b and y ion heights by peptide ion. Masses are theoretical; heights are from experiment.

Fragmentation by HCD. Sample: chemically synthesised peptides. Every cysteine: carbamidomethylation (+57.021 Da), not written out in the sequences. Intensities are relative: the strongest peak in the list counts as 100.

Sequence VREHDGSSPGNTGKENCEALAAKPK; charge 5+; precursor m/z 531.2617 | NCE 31
147.1128 <9> y1
244.1656 <21> y2
257.6710 <5> y5++
314.2130 <8> y6++
319.1562 <6> b5++
347.6670 <4> b6++
349.7316 <5> y7++
372.2605 <5> y3
391.1830 <6> b7++
413.1901 <5> b12+++
432.1972 <100> b13+++
434.6990 <15> b8++
443.2976 <23> y4
483.2254 <3> b9++
511.7361 <20> b10++
514.3348 <56> y5
555.9240 <8> b16+++
568.7576 <17> b11++
595.6368 <8> y17+++
609.2676 <14> b17+++
619.2814 <8> b12++
627.4188 <33> y6
637.3052 <5> b5
647.7922 <6> b13++
652.2818 <14> b18+++
675.9608 <11> b19+++
698.4559 <17> y7
868.3907 <8> b8

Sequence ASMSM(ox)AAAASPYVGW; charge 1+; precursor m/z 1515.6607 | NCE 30
205.0972 <16> y1
262.1186 <18> y2
290.1169 <6> b3
361.1870 <24> y3
377.1489 <6> b4
524.1843 <20> b5
524.2504 <6> y4
595.2214 <35> b6
621.3031 <100> y5
666.2585 <53> b7
708.3351 <29> y6
737.2957 <49> b8
808.3328 <28> b9
895.3648 <20> b10

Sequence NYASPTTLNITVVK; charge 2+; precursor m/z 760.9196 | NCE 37
147.1128 <13> y1
246.1812 <16> y2
278.1135 <100> b2
345.2496 <5> y3
349.1506 <68> b3
436.1827 <5> b4
446.2973 <22> y4
543.3319 <8> y10++
559.3813 <10> y5
673.4243 <14> y6
786.5084 <9> y7
887.5560 <11> y8
988.6037 <9> y9
1085.6565 <28> y10
1172.6885 <10> y11
1243.7256 <8> y12

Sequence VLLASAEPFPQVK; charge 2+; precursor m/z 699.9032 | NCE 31
147.1128 <29> y1
213.1598 <100> b2
246.1812 <7> y2
326.2438 <32> b3
358.2105 <7> y6++
397.2809 <5> b4
471.2926 <51> y4
618.3610 <5> y5
715.4138 <64> y6
844.4564 <18> y7
915.4935 <26> y8
1002.5255 <41> y9
1073.5626 <52> y10
1186.6466 <26> y11

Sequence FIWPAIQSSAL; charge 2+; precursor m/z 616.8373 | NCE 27
132.1019 <99> y1
203.1390 <70> y2
261.1598 <100> b2
290.1711 <12> y3
377.2031 <22> y4
447.2391 <43> b3
505.2617 <54> y5
615.3289 <38> b5
728.4130 <80> b6
786.4356 <87> y8
856.4716 <18> b7
972.5149 <35> y9
1030.5356 <11> b9
1101.5728 <26> b10

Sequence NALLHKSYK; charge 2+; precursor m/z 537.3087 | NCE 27
147.1128 <24> y1
186.0873 <65> b2
299.1714 <90> b3
310.1761 <11> y2
331.6847 <3> y5++
388.2267 <6> y6++
397.2082 <25> y3
412.2554 <15> b4
444.7687 <68> y7++
464.2560 <4> b8++
480.2873 <36> y8++
525.3031 <25> y4
549.3143 <13> b5
662.3621 <83> y5
677.4093 <13> b6
764.4413 <8> b7
775.4461 <100> y6
888.5302 <58> y7
927.5047 <16> b8
959.5673 <4> y8

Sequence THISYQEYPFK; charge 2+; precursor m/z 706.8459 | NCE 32
147.1128 <9> y1
239.1139 <100> b2
294.1812 <8> y2
352.1979 <32> b3
365.6796 <1> b6++
391.2340 <54> y3
430.2009 <2> b7++
439.2299 <5> b4
511.7325 <1> b8++
554.2973 <19> y4
602.2933 <1> b5
656.3220 <12> y10++
683.3399 <4> y5
730.3519 <4> b6
811.3985 <4> y6
859.3945 <11> b7
974.4618 <6> y7
1022.4578 <7> b8
1061.4939 <39> y8
1174.5779 <40> y9
1266.5790 <1> b10

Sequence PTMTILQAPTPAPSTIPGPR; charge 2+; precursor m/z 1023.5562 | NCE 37
175.1190 <4> y1
199.1077 <34> b2
272.1717 <4> y2
330.1482 <20> b3
426.2459 <44> y4
431.1959 <45> b4
539.3300 <10> y5
544.2800 <13> b5
640.3777 <5> y6
657.3640 <5> b6
824.4625 <12> y8
895.4996 <2> y9
992.5524 <22> y10
1093.6000 <4> y11
1190.6528 <100> y12
1261.6899 <39> y13
1389.7485 <17> y14
1502.8325 <21> y15
1615.9166 <2> y16

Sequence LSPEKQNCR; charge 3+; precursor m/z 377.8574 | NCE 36
175.1190 <34> y1
201.1234 <21> b2
335.1496 <19> y2
449.1925 <24> y3
577.2511 <100> y4
705.3461 <82> y5
834.3887 <81> y6